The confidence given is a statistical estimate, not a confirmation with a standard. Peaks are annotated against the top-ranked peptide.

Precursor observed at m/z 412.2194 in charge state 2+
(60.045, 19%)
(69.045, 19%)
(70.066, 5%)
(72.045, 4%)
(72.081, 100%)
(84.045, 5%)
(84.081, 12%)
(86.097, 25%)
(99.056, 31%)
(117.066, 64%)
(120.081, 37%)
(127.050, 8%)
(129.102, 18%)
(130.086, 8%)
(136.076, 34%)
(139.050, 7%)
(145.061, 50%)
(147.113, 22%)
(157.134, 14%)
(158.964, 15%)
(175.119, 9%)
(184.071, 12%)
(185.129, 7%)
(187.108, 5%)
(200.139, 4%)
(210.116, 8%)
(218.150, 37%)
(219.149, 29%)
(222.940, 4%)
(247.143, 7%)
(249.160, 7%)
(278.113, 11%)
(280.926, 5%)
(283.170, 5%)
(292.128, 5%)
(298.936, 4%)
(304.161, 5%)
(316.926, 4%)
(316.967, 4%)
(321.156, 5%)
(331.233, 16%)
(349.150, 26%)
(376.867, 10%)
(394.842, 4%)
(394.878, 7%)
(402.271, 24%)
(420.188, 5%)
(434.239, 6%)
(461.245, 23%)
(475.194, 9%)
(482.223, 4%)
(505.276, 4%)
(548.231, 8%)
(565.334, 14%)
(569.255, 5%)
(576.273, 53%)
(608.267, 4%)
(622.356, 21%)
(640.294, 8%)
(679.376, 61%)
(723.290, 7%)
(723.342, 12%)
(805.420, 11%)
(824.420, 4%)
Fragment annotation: 60.05 [imm(S)], 84.08 [imm(K-17)], 86.10 [imm(L/I)], 117.07 [a2], 127.05 [b2-18], 129.10 [y1-18], 130.09 [y1-17], 136.08 [imm(Y)], 145.06 [b2], 147.11 [y1], 157.13 [internal AI-28], 184.07 [b3-18], 185.13 [internal AI], 200.14 [y2-18], 218.15 [y2], 278.11 [internal GGY], 283.17 [y5^2+], 292.13 [internal GYA], 331.23 [y3], 349.15 [internal GGYA], 402.27 [y4], 475.19 [b6-18], 565.33 [y5], 622.36 [y6], 679.38 [y7]
Plausible peptides:
#1 GSGGYAIAK | confident
Mods: none
Monoisotopic mass: 822.4236 Da
Cleavages seen: 7 of 8
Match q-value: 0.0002
Protein match: Zinc-ribbon domain-containing protein (NVIE_024670, A0A060HTD4)
Location: 16-24
Organism: Nitrososphaera viennensis
Residues whose order the peaks leave open: G1-S2

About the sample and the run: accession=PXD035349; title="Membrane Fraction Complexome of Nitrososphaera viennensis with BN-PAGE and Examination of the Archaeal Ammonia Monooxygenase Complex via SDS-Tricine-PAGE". In terms of species, the sample is from Nitrososphaera viennensis EN76. enzyme=trypsin. Recorded on Q Exactive HF. Processing: isotope clusters collapsed and converted to charge 1; other peaks left as measured.